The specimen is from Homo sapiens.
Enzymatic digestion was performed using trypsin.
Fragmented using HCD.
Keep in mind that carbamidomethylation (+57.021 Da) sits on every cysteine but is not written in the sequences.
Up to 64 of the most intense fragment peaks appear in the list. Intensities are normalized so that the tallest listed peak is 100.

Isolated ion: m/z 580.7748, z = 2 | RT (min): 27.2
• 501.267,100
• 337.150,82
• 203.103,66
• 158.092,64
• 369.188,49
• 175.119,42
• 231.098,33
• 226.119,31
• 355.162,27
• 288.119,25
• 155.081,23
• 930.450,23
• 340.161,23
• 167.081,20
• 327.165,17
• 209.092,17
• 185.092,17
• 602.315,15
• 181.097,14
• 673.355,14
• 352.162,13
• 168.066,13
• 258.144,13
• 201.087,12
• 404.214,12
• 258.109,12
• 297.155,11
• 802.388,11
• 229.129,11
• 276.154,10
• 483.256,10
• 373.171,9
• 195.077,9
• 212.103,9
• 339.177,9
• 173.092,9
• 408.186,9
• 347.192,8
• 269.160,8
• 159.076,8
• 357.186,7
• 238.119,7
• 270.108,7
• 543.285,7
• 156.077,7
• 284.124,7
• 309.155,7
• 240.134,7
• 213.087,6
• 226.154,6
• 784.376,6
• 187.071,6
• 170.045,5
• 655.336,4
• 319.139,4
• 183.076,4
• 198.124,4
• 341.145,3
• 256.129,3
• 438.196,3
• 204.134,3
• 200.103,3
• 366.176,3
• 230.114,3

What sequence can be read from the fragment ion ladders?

The uncharged mass of the precursor at m/z 580.7748 (2+) is 1159.535 Da.

y series, reading in from the C-terminus, initial value water plus a proton (19.018):
y2 276.154: +257.136 = possibly A + W, or E + K, or R + T
y3 347.192: +71.038 = A
y4 404.214: +57.022 = G
y5 501.267: +97.053 = P
y6 602.315: +101.048 = T
y7 673.355: +71.040 = A
y8 802.388: +129.033 = E
y? 930.450: +128.062 = possibly Q, or A + G
Delta (MH+ - last y): 230.09 = possibly E + T, or M + V

The b-ion series, read from the N-terminus, with a start of 1.007 (one proton):
b2 231.098: +230.091 = possibly E + T, or M + V
b3 288.119: +57.021 = G

Between the cleavages of b 288.119 and y 802.388, by the precursor mass: 71.04 = A

So far the sequence reads <gap 230.091>GAEATPGA<gap 257.136>, with masses in place of the unread parts.

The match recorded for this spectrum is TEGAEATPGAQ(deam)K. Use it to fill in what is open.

230.091: TE, 230.090 by calculation
257.136: Q(deam)K, 257.138 by calculation
Its calculated mass is 1159.536 Da, and the precursor gives 1159.535.

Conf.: firm, 99%
Fragment annotation: 203.10 a2 | 213.09 b2-H2O | 226.12 internal PGA | 231.10 b2 | 238.12 internal TPG-H2O | 256.13 internal TPG | 258.11 internal EGA | 258.14 y2-H2O | 270.11 b3-H2O | 276.15 y2 | 288.12 b3 | 327.17 internal ATPG | 341.15 b4-H2O | 347.19 y3 | 355.16 internal PGAQ(deam) | 373.17 internal AEAT | 404.21 y4 | 501.27 y5 | 602.32 y6 | 655.34 y7-H2O | 673.36 y7 | 784.38 y8-H2O | 802.39 y8 | 930.45 y10